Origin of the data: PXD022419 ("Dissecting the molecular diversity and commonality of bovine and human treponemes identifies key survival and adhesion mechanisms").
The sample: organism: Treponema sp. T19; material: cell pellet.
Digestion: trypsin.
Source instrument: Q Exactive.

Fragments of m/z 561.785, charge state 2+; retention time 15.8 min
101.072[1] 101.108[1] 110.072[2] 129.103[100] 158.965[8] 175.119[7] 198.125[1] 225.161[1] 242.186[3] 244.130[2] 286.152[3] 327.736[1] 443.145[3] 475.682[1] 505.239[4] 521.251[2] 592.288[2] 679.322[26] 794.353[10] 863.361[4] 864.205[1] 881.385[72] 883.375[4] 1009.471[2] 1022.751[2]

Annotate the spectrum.
175.12 y1 +R, 521.25 y4 +SMQ, 592.29 y5 +A, 679.32 y6 +S, 794.35 y7 +D, 881.39 y8 +S, 1009.47 y9 +K, 505.24 y9^2+, 242.19 b2 +LK, 286.15 y2-17, 863.36 y8-18, 225.16 b2-17, 101.07 imm. Q, 101.11 imm. K

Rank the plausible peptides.
* LKSDSASMQR (99%)

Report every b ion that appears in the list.
b2.

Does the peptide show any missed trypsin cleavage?
1, namely after K2.

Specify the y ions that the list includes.
y1, y4, y5, y6, y7, y8 and y9.